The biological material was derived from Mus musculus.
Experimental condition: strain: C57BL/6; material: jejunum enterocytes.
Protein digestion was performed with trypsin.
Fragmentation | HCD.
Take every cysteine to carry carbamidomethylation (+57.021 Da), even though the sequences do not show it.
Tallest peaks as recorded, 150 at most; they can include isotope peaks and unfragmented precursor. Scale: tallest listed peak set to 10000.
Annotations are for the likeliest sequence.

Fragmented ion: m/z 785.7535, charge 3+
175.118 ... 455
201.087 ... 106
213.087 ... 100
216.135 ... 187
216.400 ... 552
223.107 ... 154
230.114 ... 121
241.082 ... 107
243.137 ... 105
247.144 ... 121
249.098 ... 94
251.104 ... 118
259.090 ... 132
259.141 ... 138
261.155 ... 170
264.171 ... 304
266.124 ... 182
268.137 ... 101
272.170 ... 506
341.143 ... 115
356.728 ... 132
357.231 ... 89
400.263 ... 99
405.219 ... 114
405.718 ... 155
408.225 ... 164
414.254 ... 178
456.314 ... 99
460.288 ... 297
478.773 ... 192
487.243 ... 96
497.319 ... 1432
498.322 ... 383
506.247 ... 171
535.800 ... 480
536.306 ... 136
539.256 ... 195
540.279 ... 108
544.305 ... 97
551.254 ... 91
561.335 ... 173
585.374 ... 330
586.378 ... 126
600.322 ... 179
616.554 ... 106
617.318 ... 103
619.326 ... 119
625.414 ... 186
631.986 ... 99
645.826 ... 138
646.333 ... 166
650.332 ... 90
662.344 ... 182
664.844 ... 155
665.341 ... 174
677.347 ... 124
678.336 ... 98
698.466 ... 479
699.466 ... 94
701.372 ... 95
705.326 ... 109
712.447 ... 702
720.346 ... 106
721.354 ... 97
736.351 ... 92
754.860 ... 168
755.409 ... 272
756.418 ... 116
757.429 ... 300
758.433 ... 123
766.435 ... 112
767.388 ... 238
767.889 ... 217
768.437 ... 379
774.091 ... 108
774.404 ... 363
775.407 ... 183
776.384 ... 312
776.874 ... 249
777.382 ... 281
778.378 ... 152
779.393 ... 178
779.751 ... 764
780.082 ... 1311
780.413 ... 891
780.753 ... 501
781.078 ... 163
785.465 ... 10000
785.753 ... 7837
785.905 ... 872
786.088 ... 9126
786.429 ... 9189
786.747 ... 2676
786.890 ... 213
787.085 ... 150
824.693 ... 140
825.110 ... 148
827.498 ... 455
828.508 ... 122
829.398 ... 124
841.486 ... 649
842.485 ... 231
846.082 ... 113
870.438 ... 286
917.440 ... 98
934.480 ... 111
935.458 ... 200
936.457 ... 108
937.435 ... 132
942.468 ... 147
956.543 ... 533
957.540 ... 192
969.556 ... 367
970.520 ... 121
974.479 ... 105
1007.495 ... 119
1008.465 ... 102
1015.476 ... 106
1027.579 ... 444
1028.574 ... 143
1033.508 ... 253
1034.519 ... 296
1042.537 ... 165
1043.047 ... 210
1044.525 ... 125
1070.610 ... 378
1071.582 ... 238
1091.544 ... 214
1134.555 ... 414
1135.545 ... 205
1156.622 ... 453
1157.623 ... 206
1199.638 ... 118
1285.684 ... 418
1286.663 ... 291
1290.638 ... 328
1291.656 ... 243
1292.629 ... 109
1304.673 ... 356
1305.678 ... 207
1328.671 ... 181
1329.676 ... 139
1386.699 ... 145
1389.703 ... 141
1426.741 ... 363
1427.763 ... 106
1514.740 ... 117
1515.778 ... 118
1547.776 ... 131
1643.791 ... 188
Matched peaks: 175.12 [y1 +R]; 272.17 [y2 +P]; 400.26 [y3 +K]; 497.32 [y4 +P]; 625.41 [y5 +K]; 712.45 [y6 +S]; 356.73 [y6²⁺]; 841.49 [y7 +E]; 969.56 [y8 +Q]; 1070.61 [y9 +T]; 535.80 [y9²⁺]; 1199.64 [y10 +E]; 600.32 [y10²⁺]; 1328.67 [y11 +E]; 664.84 [y11²⁺]; 829.40 [y14²⁺ +EEA]; 662.34 [y17³⁺ +TII]; 585.37 [b5]; 698.47 [b6 +I]; 827.50 [b7 +E]; 414.25 [b7²⁺]; 956.54 [b8 +E]; 478.77 [b8²⁺]; 1027.58 [b9 +A]; 1156.62 [b10 +E]; 1386.70 [b12 +ET]; 1643.79 [b14 +QE]; 1042.54 [b18²⁺]; 1034.52 [y18-H2O²⁺]; 779.75 [prec-H2O³⁺]; 780.08 [prec-NH3³⁺]; 785.75 [prec³⁺]; 201.09 [internal-EA]; 216.14 [internal-SK]; 230.11 [internal-TQ]; 241.08 [internal-EE-H2O]; 259.09 [internal-EE]; 357.23 [y6²⁺ iso1]; 498.32 [y4 iso1]; 536.31 [y9²⁺ iso1]; 586.38 [b5 iso1]; 665.34 [y11²⁺ iso1]; 699.47 [b6 iso1]; 780.41 [prec-NH3³⁺ iso1]; 780.75 [prec-NH3³⁺ iso2]; 786.09 [prec³⁺ iso1]; 786.43 [prec³⁺ iso2]; 828.51 [b7 iso1]; 842.49 [y7 iso1]; 957.54 [b8 iso1]; 1028.57 [b9 iso1]; 1043.05 [b18²⁺ iso1]; 1157.62 [b10 iso1]; 1329.68 [y11 iso1]
Peptide: RLTTIIEEAEETQESKPKPR
Posterior probability: 99%
Mods: none | Molecular formula: C100H171N29O36 | Monoisotopic mass: 2354.2442 Da | Mass error: -2.3 ppm | Cleavages seen: 16 of 19 | From protein: Epiplakin (Eppk1, Q8R0W0) | Species: Mus musculus | Observed mass: 2354.239 Da